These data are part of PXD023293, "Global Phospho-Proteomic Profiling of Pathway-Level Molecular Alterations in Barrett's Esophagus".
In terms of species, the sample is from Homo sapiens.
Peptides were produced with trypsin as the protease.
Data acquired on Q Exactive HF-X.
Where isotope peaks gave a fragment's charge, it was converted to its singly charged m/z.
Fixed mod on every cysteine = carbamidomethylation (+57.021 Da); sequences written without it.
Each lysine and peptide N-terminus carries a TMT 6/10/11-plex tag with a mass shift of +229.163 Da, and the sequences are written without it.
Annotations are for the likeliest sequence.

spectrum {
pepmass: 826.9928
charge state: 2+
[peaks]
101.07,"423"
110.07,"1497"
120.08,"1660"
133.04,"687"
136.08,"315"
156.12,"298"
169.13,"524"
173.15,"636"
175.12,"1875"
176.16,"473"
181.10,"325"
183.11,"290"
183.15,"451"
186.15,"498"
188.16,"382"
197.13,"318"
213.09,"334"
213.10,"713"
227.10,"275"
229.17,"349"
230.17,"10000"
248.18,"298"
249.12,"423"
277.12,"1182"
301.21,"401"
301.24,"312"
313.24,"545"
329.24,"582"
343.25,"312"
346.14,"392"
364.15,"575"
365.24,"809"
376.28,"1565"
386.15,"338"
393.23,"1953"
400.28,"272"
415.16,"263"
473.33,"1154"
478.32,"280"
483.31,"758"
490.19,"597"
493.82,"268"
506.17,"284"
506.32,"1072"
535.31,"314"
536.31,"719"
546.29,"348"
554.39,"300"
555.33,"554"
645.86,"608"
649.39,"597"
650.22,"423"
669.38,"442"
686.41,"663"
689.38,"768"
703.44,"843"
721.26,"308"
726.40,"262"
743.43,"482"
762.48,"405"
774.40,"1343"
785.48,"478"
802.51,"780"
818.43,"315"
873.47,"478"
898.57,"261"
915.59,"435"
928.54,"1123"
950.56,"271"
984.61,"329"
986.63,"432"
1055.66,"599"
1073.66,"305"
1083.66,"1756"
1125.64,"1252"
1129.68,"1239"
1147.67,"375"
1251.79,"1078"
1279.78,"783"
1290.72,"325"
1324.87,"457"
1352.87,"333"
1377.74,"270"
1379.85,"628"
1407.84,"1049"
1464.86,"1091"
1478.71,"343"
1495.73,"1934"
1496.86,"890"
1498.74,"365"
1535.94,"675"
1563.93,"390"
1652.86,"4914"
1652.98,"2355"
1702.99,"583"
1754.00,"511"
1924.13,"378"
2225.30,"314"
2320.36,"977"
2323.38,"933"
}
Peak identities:
m/z 984.61: y8
m/z 1147.67: y9 +Y
m/z 393.23: b1 +Y
m/z 506.32: b2 +I
m/z 669.38: b3 +Y
m/z 726.40: b4 +G
m/z 1083.66: b5 +K
m/z 1279.78: b7 +PV
m/z 1407.84: b8 +Q
m/z 1464.86: b9 +G
m/z 1563.93: b10 +V
m/z 365.24: a1
m/z 478.32: a2
m/z 1055.66: a5
m/z 1251.79: a7
m/z 1379.85: a8
m/z 1535.94: a10
m/z 1652.98: precursor
m/z 101.07: Imm-Q
m/z 136.08: Imm-Y
m/z 230.17: intact tag
Candidate sequences:
1. YIYGKPVQGVA: probable
Modified residues: only the fixed ones
Molecular formula: C73[13C]8H127N15[15N]2O19
Calculated monoisotopic mass: 1651.9703 Da
Intensity explained: 34%
Measured neutral mass: 1651.971 Da
Stretches of unproven order: P6-V7